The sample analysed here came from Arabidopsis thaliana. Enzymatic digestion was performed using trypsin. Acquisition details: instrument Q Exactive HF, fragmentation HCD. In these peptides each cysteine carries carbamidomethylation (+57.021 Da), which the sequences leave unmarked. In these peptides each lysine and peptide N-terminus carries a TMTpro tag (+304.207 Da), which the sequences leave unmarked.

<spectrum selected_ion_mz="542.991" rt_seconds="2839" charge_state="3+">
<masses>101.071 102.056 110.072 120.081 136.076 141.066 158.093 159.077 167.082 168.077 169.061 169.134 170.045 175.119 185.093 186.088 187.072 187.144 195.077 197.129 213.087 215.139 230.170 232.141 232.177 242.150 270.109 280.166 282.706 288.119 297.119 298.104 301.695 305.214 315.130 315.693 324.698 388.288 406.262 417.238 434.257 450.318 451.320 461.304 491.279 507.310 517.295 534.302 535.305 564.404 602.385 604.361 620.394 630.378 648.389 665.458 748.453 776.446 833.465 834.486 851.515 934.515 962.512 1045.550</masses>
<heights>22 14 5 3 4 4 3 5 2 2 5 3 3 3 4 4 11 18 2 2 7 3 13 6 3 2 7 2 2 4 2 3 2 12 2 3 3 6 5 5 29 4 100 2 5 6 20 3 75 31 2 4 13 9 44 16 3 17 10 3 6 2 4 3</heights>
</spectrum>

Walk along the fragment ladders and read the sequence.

With a charge of 3+, the precursor at m/z 542.991 amounts to 1625.951 Da as a neutral molecule.

With water plus a proton (19.018) as the starting point, the y ladder from the C-terminus reads:
y1 451.320: +432.302 = K(+304.21)
y2 564.404: +113.084 = L/I
y3 665.458: +101.054 = T
y5 851.515: +186.057 = a gap consistent with A + D, or E + G
Last y ion to whole peptide (MH+): 775.44 = a stretch that the mass alone does not identify

b ions, from the N-terminus, starting at a proton (1.007):
b1 434.257: +433.250 = E with the terminal +304.21
b2 535.305: +101.048 = T
b3 648.389: +113.084 = L/I
b4 776.446: +128.057 = Q
b5 833.465: +57.019 = G
b6 962.512: +129.047 = E
Mass difference, last b ion to MH+ minus H2O: 646.44 = a stretch that the mass alone does not identify

So the match is ETLQGETLK, and its mass works out to 1625.949 Da. Telling L from I takes more than these masses.

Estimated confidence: very strong
Explained peaks: {"451.320": "y1", "564.404": "y2", "282.706": "y2^2+", "665.458": "y3", "851.515": "y5", "434.257": "b1", "535.305": "b2", "648.389": "b3", "776.446": "b4", "833.465": "b5", "962.512": "b6", "834.486": "y5-NH3", "517.295": "b2-H2O", "630.378": "b3-H2O", "1045.550": "b7-H2O", "406.262": "a1", "507.310": "a2", "620.394": "a3", "748.453": "a4", "934.515": "a6", "158.093": "int. QG-CO", "159.077": "int. GE-CO", "169.061": "int. GE-H2O", "186.088": "int. QG", "187.072": "int. GE", "187.144": "int. TL-CO", "197.129": "int. TL-H2O", "215.139": "int. TL", "242.150": "int. LQ", "270.109": "int. GET-H2O", "288.119": "int. GET", "297.119": "int. QGE-H2O", "315.130": "int. QGE", "101.071": "imm Q", "102.056": "imm E", "305.214": "tag ion"}